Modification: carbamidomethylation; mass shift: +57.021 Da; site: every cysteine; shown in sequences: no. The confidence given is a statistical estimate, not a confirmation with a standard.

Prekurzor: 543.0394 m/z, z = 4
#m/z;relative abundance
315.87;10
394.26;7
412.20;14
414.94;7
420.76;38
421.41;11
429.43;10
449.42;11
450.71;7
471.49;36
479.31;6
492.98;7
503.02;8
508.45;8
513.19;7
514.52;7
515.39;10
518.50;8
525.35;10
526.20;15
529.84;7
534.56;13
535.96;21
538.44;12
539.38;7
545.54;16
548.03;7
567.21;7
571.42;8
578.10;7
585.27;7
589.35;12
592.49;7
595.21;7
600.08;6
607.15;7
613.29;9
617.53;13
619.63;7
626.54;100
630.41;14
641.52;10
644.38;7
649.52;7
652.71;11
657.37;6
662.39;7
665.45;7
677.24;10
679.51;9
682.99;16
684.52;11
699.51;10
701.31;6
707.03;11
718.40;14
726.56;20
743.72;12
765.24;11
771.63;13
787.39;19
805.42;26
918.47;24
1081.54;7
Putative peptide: KMESLESLYFTPIPTRTR
Posterior probability: 0.99
Modified residues: none
Molecular formula: C97H157N25O29S
Calculated monoisotopic mass: 2168.1300 Da
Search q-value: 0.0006
Residues whose order the peaks leave open: K1-L5, P12-I13, P14-R18
Peaks accounted for: 315.87 = y5²⁺ | 420.76 = y7²⁺ | 471.49 = y8²⁺ | 515.39 = y4-H2O | 535.96 = y9-H2O²⁺ | 571.42 = b5-H2O | 589.35 = b5 | 617.53 = y10-H2O²⁺ | 626.54 = y10²⁺ | 630.41 = y5 | 665.45 = b11²⁺ | 682.99 = y11²⁺ | 701.31 = b6-NH3 | 718.40 = b6 | 726.56 = y12²⁺ | 787.39 = b7-H2O | 805.42 = b7 | 918.47 = b8 | 1081.54 = b9

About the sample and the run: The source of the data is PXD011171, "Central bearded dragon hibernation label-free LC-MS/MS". Derived from Pogona vitticeps. enzyme=trypsin. Instrument of acquisition: Orbitrap Fusion Lumos. Fragment tolerance: 0.5 m/z.